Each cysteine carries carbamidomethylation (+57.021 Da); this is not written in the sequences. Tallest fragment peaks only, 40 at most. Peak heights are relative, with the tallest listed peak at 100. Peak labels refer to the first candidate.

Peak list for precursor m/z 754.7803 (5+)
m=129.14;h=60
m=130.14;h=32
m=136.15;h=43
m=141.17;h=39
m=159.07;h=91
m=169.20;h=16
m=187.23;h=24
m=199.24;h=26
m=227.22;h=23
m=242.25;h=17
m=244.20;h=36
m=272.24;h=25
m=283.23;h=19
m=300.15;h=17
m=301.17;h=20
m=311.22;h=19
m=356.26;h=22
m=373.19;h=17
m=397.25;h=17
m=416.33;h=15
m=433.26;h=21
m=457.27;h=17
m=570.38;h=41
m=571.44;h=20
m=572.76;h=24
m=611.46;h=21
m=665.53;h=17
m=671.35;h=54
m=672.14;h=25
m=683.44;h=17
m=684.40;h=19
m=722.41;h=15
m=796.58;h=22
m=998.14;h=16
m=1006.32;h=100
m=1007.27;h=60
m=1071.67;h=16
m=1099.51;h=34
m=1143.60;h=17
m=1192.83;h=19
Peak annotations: y18++ (1006.32), Imm-W (159.07), y1-H2O (129.14), y18+++ (671.35), Imm-Y (136.15), y5 (570.38), y20++ or b21-H2O++ (1099.51), y7 (796.58), y4 (433.26), b6 (611.46), b3 (301.17), y5 M+1 (571.44), b3-H2O (283.23), b11-H2O (1143.60), y6 (683.44), y9 (1071.67), y4-NH3 (416.33)
Call: DGKPVNYQTGTIIWGEPGTNSQHAFFQLIHQGTK
Posterior probability: 0.90
Modified residues: none
Calculated mass: 3768.8649 Da
Observed mass: 3768.865 Da

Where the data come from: This one is from Flavobacterium sp. 316. The study asks how rhizosphere Flavobacterium acquire phosphorus. The model strain Flavobacterium johnsoniae DSM2064 was grown in triplicate cultures in minimal medium with replete or deplete phosphate, and proteins were analysed by label-free shotgun proteomics. Digestion: trypsin. The instrument in this experiment was Orbitrap Fusion ETD. The fragment scans are low resolution (about ±0.5 m/z).